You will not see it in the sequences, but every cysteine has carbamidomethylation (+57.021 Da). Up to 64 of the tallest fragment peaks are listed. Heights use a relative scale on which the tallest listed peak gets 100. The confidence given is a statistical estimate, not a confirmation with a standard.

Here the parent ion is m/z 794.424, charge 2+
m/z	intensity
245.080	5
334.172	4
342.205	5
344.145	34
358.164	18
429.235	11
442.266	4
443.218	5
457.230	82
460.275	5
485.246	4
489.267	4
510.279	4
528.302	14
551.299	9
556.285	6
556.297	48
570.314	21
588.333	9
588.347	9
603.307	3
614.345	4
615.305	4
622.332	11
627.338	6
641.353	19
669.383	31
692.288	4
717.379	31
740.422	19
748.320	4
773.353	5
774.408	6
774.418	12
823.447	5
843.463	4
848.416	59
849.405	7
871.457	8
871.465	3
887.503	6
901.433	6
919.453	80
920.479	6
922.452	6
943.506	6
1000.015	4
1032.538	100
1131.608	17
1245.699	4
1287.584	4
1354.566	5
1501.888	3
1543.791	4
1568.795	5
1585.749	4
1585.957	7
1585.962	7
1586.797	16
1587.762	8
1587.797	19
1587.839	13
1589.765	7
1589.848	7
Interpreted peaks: int. ELV at 342.205, b3 at 344.145, a4 at 429.235, y4-H2O at 442.266, b4 at 457.230, y4 at 460.275, a5 at 528.302, b5 at 556.297, y5 at 588.333, b6 at 669.383, y6 at 717.379, b7 at 740.422, a8 at 843.463, y7 at 848.416, b8 at 871.457, y8 at 919.453, y9 at 1032.538, y10 at 1131.608
Sequence: VDELVIAMEQEAIK - 99%
Modifications: none | Chemical formula: C69H118N16O24S | Monoisotopic mass: 1586.8226 Da | Matched intensity: 63% | Bonds covered: 8 of 13 | Precursor neutral mass: 1586.833 Da | Residues the ladder does not order: V1-E3, E11-K14

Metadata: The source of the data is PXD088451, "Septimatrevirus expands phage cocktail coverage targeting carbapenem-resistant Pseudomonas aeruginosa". Digestion enzyme: trypsin. Run on timsTOF HT.